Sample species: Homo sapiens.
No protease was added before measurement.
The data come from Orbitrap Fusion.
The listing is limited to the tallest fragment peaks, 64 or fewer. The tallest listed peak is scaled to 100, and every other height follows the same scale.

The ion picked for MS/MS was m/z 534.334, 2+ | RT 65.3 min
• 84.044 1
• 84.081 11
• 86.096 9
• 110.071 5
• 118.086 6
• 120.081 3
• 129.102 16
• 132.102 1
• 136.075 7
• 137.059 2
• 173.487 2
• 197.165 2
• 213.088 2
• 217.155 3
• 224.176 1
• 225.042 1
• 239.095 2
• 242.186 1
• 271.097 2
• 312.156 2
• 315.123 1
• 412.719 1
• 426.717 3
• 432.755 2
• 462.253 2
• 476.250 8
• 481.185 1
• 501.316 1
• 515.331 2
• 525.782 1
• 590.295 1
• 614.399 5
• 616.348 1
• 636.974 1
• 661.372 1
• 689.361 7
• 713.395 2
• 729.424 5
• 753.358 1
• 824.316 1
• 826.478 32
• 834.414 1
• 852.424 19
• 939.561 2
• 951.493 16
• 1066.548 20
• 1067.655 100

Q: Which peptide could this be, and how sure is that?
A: KLPDVLNRL
ID confidence: near certain
Runners-up: none in contention

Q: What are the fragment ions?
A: 1067.655 parent, 826.478 y7, 84.081 immonium K-NH3, 86.096 immonium L/I, 614.399 y5, 729.424 y6, 939.561 y8, 515.331 y4, 242.186 b2, 224.176 b2-H2O, 132.102 y1

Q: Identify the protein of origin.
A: Bifunctional UDP-N-acetylglucosamine 2-epimerase/N-acetylmannosamine kinase (GNE, Q9Y223), residues 94 to 102.